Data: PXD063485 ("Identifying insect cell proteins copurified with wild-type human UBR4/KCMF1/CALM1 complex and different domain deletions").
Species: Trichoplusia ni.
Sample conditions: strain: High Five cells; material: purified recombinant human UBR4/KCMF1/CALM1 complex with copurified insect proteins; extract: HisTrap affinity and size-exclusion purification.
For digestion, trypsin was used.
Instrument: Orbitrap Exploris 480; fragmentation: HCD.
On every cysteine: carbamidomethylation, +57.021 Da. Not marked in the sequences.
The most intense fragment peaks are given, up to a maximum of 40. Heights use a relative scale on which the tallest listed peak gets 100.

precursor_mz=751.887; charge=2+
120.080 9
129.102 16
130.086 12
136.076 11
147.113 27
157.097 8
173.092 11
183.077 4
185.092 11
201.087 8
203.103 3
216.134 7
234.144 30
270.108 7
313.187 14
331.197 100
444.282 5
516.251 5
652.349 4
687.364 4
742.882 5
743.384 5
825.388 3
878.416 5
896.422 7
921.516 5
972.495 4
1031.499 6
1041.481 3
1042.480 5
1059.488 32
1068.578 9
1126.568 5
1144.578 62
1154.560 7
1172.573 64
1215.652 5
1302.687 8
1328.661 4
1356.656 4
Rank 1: EASFFSRAYIPSK - 98%
Elemental formula: C70H103N17O20; Matched intensity: 95%; Protein's organism: Trichoplusia ni; Cleavage: one end was not made by the enzyme; Residues whose order the peaks leave open: S6-R7
Peaks accounted for:
120.080 9 imm. F
129.102 16 y1-H2O
130.086 12 y1-NH3
136.076 11 imm. Y
147.113 27 y1
157.097 8 int. PS-CO
173.092 11 a2
183.077 4 b2-H2O
185.092 11 int. PS
201.087 8 b2
203.103 3 unassigned
216.134 7 y2-H2O
234.144 30 y2
270.108 7 b3-H2O
313.187 14 y3-H2O
331.197 100 y3
444.282 5 y4
516.251 5 unassigned
652.349 4 unassigned
687.364 4 y12^2+
742.882 5 parent-H2O^2+
743.384 5 parent-H2O^2+ 13C
825.388 3 b7
878.416 5 b8-H2O
896.422 7 b8
921.516 5 y8
972.495 4 unassigned
1031.499 6 a9
1041.481 3 b9-H2O
1042.480 5 unassigned
1059.488 32 b9
1068.578 9 y9
1126.568 5 unassigned
1144.578 62 a10
1154.560 7 b10-H2O
1172.573 64 b10
1215.652 5 y10
1302.687 8 y11
1328.661 4 a12
1356.656 4 b12